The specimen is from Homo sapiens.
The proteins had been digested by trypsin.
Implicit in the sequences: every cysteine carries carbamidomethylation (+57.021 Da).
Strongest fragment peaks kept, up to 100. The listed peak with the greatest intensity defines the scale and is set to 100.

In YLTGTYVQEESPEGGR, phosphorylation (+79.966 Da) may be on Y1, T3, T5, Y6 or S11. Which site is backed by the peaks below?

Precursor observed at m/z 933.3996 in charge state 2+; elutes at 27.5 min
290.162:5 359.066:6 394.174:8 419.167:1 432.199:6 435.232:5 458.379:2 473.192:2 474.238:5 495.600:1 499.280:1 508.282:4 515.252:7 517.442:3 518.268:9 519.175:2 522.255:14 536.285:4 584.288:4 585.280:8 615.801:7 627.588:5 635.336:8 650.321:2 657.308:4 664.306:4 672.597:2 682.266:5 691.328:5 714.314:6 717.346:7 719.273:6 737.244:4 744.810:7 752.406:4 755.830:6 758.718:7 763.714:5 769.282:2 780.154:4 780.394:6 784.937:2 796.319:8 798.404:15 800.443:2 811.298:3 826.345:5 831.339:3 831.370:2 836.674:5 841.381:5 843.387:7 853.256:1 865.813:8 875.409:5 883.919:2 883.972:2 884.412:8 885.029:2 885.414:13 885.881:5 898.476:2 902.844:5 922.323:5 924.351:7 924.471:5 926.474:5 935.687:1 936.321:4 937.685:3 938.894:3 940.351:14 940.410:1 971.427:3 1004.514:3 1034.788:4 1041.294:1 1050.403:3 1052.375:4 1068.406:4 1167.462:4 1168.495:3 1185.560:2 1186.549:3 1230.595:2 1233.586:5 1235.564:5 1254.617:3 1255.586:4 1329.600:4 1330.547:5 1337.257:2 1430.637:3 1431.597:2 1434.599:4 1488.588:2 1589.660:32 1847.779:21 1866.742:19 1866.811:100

Agreement with b7 at 798.404, b8 at 926.474 and y8 at 940.351 is found for S11 but not for Y6. Checked against b7 at 798.404, b8 at 926.474 and y8 at 940.351: S11 fits, no fit for T5. The assignment to S11 agrees with y13++ at 744.810, b7 at 798.404 and y8 at 940.351, while the assignment to T3 does not. With the modification at S11, the peptide reads YLTGTYVQEES[+79.9663]PEGGR.

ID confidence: 0.99
Peaks accounted for:
m/z 435.23: b4
m/z 508.28: a5
m/z 515.25: y5
m/z 518.27: b5-H2O
m/z 536.29: b5
m/z 584.29: y6-H3PO4
m/z 682.27: y6
m/z 744.81: y13++
m/z 780.39: b7-H2O
m/z 798.40: b7
m/z 811.30: y7
m/z 884.41: precursor-H3PO4++
m/z 898.48: a8
m/z 922.32: y8-H2O
m/z 926.47: b8
m/z 940.35: y8
m/z 1050.40: y9-H2O
m/z 1068.41: y9
m/z 1167.46: y10
m/z 1330.55: y11
m/z 1431.60: y12
m/z 1488.59: y13
m/z 1589.66: y14